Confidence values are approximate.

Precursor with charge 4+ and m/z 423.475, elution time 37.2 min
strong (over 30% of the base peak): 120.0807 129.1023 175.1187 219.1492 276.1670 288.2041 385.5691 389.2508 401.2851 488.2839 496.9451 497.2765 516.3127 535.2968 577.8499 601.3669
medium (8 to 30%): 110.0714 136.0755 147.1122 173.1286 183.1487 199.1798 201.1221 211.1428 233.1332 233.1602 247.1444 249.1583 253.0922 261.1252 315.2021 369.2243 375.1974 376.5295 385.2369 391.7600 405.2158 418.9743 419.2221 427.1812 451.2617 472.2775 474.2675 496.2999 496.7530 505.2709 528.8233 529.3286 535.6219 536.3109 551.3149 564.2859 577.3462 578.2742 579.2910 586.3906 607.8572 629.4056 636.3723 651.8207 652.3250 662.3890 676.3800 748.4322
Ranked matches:
1. SDHHLVRFYFLTR, probability 99%
Mods: none
Elemental formula: C79H115N23O19
Calculated monoisotopic mass: 1689.8740 Da
Explained intensity: 36%
Neutral mass: 1689.871 Da
Ions assigned:
mz,ion
110.0714,immonium H
120.0807,immonium F
136.0755,immonium Y
175.1187,y1
276.1670,y2
389.2508,y3
418.9743,precursor-H2O^4+
419.2221,precursor-NH3^4+
451.2617,y10^3+
496.7530,b8^2+
496.9451,y11^3+
497.2765,y11^3+ iso1
535.2968,y12^3+
536.3109,y4
551.3149,y8^2+
607.8572,y9^2+
651.8207,b10^2+
652.3250,b10^2+ iso1
676.3800,y10^2+

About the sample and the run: Ions fragmented via HCD. These are synthetic peptides, not a digest.